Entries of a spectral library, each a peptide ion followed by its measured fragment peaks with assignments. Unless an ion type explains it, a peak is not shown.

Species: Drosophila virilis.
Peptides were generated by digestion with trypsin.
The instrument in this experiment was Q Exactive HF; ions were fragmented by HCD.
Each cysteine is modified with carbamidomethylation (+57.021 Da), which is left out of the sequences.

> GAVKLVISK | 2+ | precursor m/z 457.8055
> (72.0816 737) = immonium V
> (84.0815 432) = immonium K-NH3
> (86.0971 461) = immonium L/I
> (101.0714 185) = a2
> (101.1077 73) = immonium K
> (129.0660 166) = b2
> (129.1026 999) = y1-H2O
> (130.0867 210) = y1-NH3
> (147.1130 343) = y1
> (171.1123 24) = AV internal
> (173.1280 118) = IS-CO internal
> (183.1130 83) = IS-H2O internal
> (185.1650 119) = LV-CO internal
> (201.1230 26) = IS internal
> (213.1607 111) = LV internal
> (216.1338 168) = y2-H2O
> (228.1344 64) = b3
> (228.1712 95) = VK internal
> (234.1451 544) = y2
> (326.2456 24) = LVI internal
> (335.7266 27) = y6-NH3++
> (341.2573 24) = VKL internal
> (344.2419 149) = y6++
> (347.2281 178) = y3
> (393.7746 144) = y7++
> (429.2948 34) = y8++
> (446.2990 126) = y4
> (448.8015 27) = parent-H2O++
> (451.3044 59) = b5-H2O
> (469.3136 165) = b5
> (541.3736 26) = y5-H2O
> (559.3809 312) = y5
> (568.3837 269) = b6
> (681.4652 106) = b7
> (687.4789 279) = y6
> (786.5414 67) = y7
Reliability: 99%